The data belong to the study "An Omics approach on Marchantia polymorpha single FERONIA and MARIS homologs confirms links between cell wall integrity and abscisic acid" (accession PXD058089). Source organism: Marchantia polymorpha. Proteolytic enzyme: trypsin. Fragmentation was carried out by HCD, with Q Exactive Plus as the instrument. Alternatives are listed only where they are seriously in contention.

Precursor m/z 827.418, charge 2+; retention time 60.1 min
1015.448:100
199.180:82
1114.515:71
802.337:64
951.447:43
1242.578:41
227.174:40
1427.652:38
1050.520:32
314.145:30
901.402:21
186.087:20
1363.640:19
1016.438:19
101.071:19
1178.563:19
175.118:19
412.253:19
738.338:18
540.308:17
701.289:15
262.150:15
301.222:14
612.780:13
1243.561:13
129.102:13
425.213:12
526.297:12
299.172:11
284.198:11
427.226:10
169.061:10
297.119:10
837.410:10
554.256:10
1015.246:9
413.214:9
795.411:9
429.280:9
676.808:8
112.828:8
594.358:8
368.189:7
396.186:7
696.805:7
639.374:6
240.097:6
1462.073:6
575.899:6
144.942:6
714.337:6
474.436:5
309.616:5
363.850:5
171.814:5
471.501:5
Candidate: LIGQQVNVTM[Oxidation]EYSR 0.99
Mods: oxidation on M10; Formula: C70H116N20O24S; Calculated monoisotopic mass: 1652.8192 Da; Bond coverage: 12 of 13; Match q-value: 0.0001; Organism: Marchantia polymorpha
Fragment matches:
  101.071 Imm-Q
  175.118 y1+
  186.087 internal GQ
  199.180 a2+
  227.174 b2+
  262.150 y2+
  284.198 b3+
  299.172 internal IGQ
  314.145 internal GQQ
  412.253 b4+
  413.214 internal GQQV
  425.213 y3+
  427.226 internal IGQQ
  540.308 b5+
  554.256 y4+
  612.780 y10-H2O++
  639.374 b6+
  676.808 y11-H2O++
  701.289 y5+
  714.337 y12++
  738.338 y6-CH4SO+
  795.411 prec-CH4SO++
  802.337 y6+
  837.410 y7-CH4SO+
  901.402 y7+
  951.447 y8-CH4SO+
  1015.448 y8+
  1050.520 y9-CH4SO+
  1114.515 y9+
  1242.578 y10+
  1427.652 y12+